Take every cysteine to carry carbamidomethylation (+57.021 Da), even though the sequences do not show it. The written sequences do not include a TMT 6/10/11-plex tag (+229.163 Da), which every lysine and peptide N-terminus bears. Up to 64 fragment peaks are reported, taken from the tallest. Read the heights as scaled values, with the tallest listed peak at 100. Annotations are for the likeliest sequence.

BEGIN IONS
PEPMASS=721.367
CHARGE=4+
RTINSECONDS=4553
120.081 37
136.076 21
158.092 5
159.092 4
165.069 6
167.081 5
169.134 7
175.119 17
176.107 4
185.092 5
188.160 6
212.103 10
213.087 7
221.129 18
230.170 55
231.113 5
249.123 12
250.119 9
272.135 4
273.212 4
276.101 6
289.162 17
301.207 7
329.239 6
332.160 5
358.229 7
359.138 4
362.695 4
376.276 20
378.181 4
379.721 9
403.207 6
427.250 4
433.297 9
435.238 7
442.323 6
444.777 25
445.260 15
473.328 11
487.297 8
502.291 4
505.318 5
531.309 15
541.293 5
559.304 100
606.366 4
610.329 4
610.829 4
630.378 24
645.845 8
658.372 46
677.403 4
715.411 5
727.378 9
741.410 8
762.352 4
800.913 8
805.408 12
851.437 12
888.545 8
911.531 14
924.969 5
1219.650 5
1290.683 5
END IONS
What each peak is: 175.119 -> y1 | 289.162 -> y2 | 888.545 -> y5 | 444.777 -> y5++ | 502.291 -> y6++ | 1219.650 -> y8 | 610.329 -> y8++ | 1290.683 -> y9 | 645.845 -> y9++ | 727.378 -> y10++ | 800.913 -> y11++ | 851.437 -> y12++ | 924.969 -> y13++ | 301.207 -> b1 | 358.229 -> b2 | 445.260 -> b3 | 559.304 -> b4 | 658.372 -> b5 | 805.408 -> b6 | 158.092 -> y1-NH3 | 272.135 -> y2-NH3 | 427.250 -> b3-H2O | 541.293 -> b4-H2O | 741.410 -> b6-CH4SO | 273.212 -> a1 | 531.309 -> a4 | 630.378 -> a5 | 221.129 -> int(TF-CO) | 231.113 -> int(TF-H2O) | 249.123 -> int(TF) | 276.101 -> int(M[Oxidation]Q) | 120.081 -> Imm-F | 136.076 -> Imm-Y | 230.170 -> whole tag | 610.829 -> y8++ 13C
Top candidate: AGSNVM[Oxidation]QTFTFYASEDKLENR (confidence 0.99)
Mods: oxidation on M6 | Monoisotopic mass: 2881.4322 Da | Backbone bonds with an ion: 16 of 20 | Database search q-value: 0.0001 | Precursor neutral mass: 2881.439 Da | Order taken from the database: Q7-T8, S14-E15, K17-E19

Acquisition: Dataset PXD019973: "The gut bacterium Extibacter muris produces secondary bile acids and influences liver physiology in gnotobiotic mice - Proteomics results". The analysed material came from Mus musculus. Sample details: material: liver. The proteins were cleaved with trypsin. Instrument | Q Exactive HF.